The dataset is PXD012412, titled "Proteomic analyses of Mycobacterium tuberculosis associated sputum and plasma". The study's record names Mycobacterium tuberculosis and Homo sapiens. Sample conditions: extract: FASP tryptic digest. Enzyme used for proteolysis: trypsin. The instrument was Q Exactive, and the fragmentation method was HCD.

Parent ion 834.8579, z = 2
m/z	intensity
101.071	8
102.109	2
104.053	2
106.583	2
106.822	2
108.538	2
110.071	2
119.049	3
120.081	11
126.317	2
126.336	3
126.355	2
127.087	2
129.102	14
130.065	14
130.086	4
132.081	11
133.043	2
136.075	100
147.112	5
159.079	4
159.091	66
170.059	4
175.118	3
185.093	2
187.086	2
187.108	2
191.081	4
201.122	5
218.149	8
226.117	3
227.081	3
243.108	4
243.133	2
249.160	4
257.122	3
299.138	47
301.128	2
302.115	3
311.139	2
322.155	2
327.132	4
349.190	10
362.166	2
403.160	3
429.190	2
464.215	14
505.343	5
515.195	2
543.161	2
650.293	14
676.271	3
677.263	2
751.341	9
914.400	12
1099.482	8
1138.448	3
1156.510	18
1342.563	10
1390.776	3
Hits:
1. YYWGGQYTWDMAK 99%
Modified residues: none
Elemental formula: C80H101N17O21S
Precursor mass error: -4.0 ppm
Cleavages seen: 10 of 12
Protein match: Fibrinogen beta chain (FGB, P02675)
Position in protein: 446-458
Measured neutral mass: 1667.701 Da
Order taken from the database: G5-Q6
Annotation:
101.071	8	imm Q
102.109	2	?
104.053	2	imm M
106.583	2	?
106.822	2	?
108.538	2	?
110.071	2	?
119.049	3	?
120.081	11	?
126.317	2	?
126.336	3	?
126.355	2	?
127.087	2	?
129.102	14	y1-H2O+
130.065	14	?
130.086	4	y1-NH3+
132.081	11	?
133.043	2	?
136.075	100	imm Y
147.112	5	y1+
159.079	4	?
159.091	66	imm W
170.059	4	?
175.118	3	?
185.093	2	?
187.086	2	?
187.108	2	?
191.081	4	?
201.122	5	y2-NH3+
218.149	8	y2+
226.117	3	?
227.081	3	?
243.108	4	GGQ internal
243.133	2	?
249.160	4	?
257.122	3	?
299.138	47	a2+
301.128	2	WGG internal
302.115	3	?
311.139	2	?
322.155	2	?
327.132	4	b2+
349.190	10	y3+
362.166	2	?
403.160	3	TWD internal
429.190	2	?
464.215	14	y4+
505.343	5	?
515.195	2	?
543.161	2	?
650.293	14	y5+
676.271	3	?
677.263	2	?
751.341	9	y6+
914.400	12	y7+
1099.482	8	y9+
1138.448	3	?
1156.510	18	y10+
1342.563	10	?
1390.776	3	?